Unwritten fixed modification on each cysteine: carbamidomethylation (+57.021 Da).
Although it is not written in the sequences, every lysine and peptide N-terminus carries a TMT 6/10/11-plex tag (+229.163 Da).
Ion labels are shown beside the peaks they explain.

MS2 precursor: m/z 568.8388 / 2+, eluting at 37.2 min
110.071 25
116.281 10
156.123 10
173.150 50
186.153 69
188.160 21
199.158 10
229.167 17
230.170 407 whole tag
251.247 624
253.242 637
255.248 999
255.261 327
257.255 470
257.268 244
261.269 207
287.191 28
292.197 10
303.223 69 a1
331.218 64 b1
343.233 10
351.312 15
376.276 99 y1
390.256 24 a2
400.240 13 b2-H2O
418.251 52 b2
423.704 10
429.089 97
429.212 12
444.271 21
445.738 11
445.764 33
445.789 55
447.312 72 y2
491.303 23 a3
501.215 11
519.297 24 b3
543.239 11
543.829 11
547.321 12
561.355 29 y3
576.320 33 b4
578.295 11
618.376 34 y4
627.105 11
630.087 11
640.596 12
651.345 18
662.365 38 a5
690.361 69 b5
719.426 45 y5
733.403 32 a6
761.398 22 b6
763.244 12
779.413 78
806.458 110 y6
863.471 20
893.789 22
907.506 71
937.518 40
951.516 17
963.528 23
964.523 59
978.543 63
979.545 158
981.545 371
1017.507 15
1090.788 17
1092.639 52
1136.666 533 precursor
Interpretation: TSTGNAK
Probability correct: 90%
PTMs: only the fixed ones
Chemical formula: C42[13C]8H87N11[15N]2O16
Monoisotopic mass: 1135.6603 Da
Mass error: +2.4 ppm
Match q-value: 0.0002
Observed mass: 1135.663 Da
Order taken from the database: none

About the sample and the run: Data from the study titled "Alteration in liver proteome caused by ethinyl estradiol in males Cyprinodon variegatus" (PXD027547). Sampled organism(s): Cyprinodon variegatus. Experimental condition: run type: fraction series; material: liver; sex: male; TMT mix: 5 ethinyl estradiol 100 ng/L pools and 5 solvent control (DMSO) pools; time: 7 days exposure. The digesting enzyme was trypsin. Mass spectrometer: LTQ Orbitrap Elite.